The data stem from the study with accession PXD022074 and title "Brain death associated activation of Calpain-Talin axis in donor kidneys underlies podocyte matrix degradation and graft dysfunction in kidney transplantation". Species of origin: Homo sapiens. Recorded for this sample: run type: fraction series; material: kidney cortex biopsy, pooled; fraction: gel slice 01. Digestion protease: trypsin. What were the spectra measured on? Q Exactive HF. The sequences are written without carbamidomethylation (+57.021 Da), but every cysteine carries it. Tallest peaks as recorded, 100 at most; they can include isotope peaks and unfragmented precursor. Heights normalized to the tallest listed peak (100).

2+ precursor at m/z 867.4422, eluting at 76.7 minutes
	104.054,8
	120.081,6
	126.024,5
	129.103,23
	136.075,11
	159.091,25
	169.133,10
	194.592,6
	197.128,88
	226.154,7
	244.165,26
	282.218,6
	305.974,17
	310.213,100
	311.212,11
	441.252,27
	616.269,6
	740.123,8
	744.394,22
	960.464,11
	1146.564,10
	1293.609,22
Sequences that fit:
- (+26.02)-LGLMFWTDWGKEPK [90%]
Mods: an acetaldehyde adduct on the N-terminus; Calculated monoisotopic mass: 1732.8647 Da; Neutral mass: 1732.870 Da; Order not fixed by the main ion series: L1-G2, T7-D8, W9-E12, P13-K14
Fragment annotation: y2 244.165 | y6 744.394 | y8 960.464 | y9 1146.564 | y10 1293.609 | b2 197.128 | b3 310.213 | b4 441.252 | y1-H2O 129.103 | y2-H2O 226.154 | a2 169.133 | a3 282.218 | imm(M) 104.054 | imm(F) 120.081 | imm(W) 159.091